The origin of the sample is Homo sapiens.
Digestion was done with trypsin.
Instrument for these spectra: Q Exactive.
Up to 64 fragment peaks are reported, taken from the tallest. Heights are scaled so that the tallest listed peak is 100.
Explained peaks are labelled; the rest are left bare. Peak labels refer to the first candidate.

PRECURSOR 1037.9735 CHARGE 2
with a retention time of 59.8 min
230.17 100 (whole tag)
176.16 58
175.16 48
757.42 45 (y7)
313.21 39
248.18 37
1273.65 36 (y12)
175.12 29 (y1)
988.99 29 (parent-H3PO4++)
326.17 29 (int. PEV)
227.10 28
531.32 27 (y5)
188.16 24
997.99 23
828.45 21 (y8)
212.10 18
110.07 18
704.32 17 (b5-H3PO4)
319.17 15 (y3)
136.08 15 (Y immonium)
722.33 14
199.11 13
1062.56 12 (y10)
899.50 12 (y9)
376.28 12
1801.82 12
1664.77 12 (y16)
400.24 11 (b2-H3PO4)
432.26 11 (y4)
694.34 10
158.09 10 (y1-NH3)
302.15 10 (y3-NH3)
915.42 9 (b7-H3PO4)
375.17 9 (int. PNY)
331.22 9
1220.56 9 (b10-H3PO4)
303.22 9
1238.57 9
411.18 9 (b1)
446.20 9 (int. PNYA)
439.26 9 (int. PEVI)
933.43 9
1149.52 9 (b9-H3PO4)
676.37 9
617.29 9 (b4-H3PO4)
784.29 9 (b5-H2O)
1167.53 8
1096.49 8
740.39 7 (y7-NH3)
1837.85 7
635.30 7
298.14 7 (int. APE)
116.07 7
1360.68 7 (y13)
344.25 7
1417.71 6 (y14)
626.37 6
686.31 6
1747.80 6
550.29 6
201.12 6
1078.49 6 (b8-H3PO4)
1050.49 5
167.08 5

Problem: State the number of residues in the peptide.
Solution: The peptide is 17 residues long.

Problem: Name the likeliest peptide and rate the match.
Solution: {"(tmt)-T(ph)SC(cam)GSPNYAAPEVISGR": "confident"}

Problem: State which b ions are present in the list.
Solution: b1.

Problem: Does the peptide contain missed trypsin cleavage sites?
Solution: Missed sites: 0.

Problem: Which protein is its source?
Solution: 5'-AMP-activated protein kinase catalytic subunit alpha-2 (PRKAA2, P54646), residues 172 to 188 (not unique: other genes encoding it, 1).

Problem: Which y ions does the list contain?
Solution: y1, y3, y4, y5, y7, y8, y9, y10, y12, y13, y14 and y16.